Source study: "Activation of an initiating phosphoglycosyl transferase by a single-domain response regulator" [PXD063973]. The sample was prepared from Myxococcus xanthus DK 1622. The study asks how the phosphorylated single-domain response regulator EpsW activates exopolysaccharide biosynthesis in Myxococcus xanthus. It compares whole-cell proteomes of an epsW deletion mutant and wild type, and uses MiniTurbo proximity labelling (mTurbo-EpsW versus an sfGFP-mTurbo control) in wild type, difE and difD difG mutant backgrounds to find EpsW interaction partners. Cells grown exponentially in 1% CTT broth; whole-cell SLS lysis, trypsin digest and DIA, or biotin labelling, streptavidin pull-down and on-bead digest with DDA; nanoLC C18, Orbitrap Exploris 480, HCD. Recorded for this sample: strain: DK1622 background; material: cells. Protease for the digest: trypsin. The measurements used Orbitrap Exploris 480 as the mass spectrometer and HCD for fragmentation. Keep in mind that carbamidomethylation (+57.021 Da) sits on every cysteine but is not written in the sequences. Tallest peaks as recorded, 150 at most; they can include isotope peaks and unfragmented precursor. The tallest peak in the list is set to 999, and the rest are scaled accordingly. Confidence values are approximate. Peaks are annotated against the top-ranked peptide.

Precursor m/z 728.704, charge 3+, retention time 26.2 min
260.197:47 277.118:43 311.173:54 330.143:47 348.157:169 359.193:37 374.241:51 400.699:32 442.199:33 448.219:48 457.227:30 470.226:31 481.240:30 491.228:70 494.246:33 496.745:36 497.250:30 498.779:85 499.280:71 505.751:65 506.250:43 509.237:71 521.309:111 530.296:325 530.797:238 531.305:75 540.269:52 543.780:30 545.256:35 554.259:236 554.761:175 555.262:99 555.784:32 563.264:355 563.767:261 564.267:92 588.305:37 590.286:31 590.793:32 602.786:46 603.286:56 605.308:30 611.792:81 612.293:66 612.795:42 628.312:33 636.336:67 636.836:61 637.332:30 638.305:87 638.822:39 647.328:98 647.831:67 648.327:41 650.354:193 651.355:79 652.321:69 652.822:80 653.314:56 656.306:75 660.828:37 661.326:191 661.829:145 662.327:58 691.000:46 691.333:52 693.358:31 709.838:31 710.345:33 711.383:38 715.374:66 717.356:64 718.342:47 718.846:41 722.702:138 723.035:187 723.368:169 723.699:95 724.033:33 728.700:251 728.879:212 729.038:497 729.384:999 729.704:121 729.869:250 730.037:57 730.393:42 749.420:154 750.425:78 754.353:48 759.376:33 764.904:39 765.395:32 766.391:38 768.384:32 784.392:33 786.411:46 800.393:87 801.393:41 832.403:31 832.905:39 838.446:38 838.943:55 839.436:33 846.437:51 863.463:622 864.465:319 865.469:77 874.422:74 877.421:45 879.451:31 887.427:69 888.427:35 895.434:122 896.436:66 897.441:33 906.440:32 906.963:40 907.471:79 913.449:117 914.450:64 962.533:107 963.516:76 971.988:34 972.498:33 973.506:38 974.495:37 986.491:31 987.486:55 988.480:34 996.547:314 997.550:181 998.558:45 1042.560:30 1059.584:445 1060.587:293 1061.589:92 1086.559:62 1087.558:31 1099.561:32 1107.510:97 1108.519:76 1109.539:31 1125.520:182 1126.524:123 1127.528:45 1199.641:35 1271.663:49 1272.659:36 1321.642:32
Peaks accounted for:
y2: 260.197
int(EF): 277.118
int(PVN): 311.173
y3: 374.241
b7-H2O++: 448.219
b7++: 457.227
int(KEPD): 470.226
a4: 481.240
b4-H2O: 491.228
b8-H2O++: 496.745
b8-H2O++ isotope: 497.250
b8++: 505.751
b8++ isotope: 506.250
b4: 509.237
y4: 521.309
y9++: 530.296
y9++ isotope: 530.797
b9-H2O++: 554.259
b9-H2O++ isotope: 554.761
b9-H2O++ 2nd isotope: 555.262
b9++: 563.264
b9++ isotope: 563.767
b9++ 2nd isotope: 564.267
b10-H2O++: 602.786
b10-H2O++ isotope: 603.286
b10++: 611.792
b10++ isotope: 612.293
b10++ 2nd isotope: 612.795
a5: 628.312
y11++: 636.336
y11++ isotope: 636.836
y11++ 2nd isotope: 637.332
y5: 650.354
y5 isotope: 651.355
b11-H2O++: 652.321
b11-H2O++ isotope: 652.822
b5: 656.306
b11++: 661.326
b11++ isotope: 661.829
b11++ 2nd isotope: 662.327
b12-NH3++: 709.838
b12-NH3++ isotope: 710.345
b12++: 718.342
b12++ isotope: 718.846
precursor-H2O+++: 722.702
precursor-H2O+++ isotope: 723.035
precursor-H2O+++ 2nd isotope: 723.368
precursor-H2O+++ 3rd isotope: 723.699
precursor+++: 728.700
precursor+++ isotope: 729.038
y6: 749.420
y6 isotope: 750.425
y13++: 764.904
b6-H2O: 766.391
b14++: 832.403
b14++ isotope: 832.905
y14++: 838.446
y14++ isotope: 838.943
y7-NH3: 846.437
y7: 863.463
y7 isotope: 864.465
y7 2nd isotope: 865.469
b7-H2O: 895.434
b7-H2O isotope: 896.436
b7-H2O 2nd isotope: 897.441
y15++: 906.963
y15++ isotope: 907.471
b7: 913.449
b7 isotope: 914.450
y8: 962.533
y9-NH3: 1042.560
y9: 1059.584
y9 isotope: 1060.587
y9 2nd isotope: 1061.589
b9-H2O: 1107.510
b9-H2O isotope: 1108.519
b9: 1125.520
b9 isotope: 1126.524
b9 2nd isotope: 1127.528
y11: 1271.663
y11 isotope: 1272.659
b11: 1321.642
Candidates, best first:
1. ELEHFKEPDPVNVEFNLK | 99%
Modified residues: none
Calculated monoisotopic mass: 2183.0899 Da
Intensity explained: 64%
Bonds covered: 13 of 17
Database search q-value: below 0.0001
Organism: Myxococcus xanthus
Stretches of unproven order: E1-E3, K6-E7, L17-K18